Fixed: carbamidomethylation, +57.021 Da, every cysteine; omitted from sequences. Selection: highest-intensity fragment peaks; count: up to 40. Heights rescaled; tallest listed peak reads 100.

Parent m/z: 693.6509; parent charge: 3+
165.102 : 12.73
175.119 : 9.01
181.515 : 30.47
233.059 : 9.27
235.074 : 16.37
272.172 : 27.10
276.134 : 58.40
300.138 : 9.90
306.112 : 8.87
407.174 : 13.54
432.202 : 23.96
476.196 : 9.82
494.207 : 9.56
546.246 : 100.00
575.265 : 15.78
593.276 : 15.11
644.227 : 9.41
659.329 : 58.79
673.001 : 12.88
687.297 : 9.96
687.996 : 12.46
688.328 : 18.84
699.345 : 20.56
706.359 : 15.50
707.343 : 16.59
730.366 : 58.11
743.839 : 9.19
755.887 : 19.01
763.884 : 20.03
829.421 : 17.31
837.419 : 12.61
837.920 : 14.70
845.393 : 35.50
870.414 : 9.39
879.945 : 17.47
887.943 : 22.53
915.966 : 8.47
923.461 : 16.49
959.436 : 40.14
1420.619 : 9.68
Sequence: FQMSVINGDQNDAINCPR [99%]
Mods: only the fixed ones
Formula: C85H135N27O30S2
Calculated mass: 2077.9310 Da
Precursor error: -0.0 ppm
Bond coverage: 13 of 17
Neutral mass: 2077.931 Da
Fragment assignments: 175.119: y1; 272.172: y2; 432.202: y3; 546.246: y4; 659.329: y5; 730.366: y6; 845.393: y7; 959.436: y8; 687.297: y12++; 743.839: y13++; 276.134: b2; 407.174: b3; 494.207: b4; 593.276: b5; 706.359: b6; 1420.619: b13; 476.196: b4-H2O; 575.265: b5-H2O

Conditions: In terms of species, the sample is from Chlamydomonas reinhardtii. The sample: strain: CC-4422 (dhc1b-3, mt+); genotype: dhc1b-3 temperature-sensitive dynein-2 heavy chain mutant; material: cilia; treatment: 34 °C for 10 hours, in situ DSSO cross-linking; medium: Tris-acetate-phosphate (TAP); extract: DSSO cross-linked peptides, size exclusion chromatography fraction; fraction: SEC C4. Protease: trypsin. Spectra were acquired on Orbitrap Eclipse.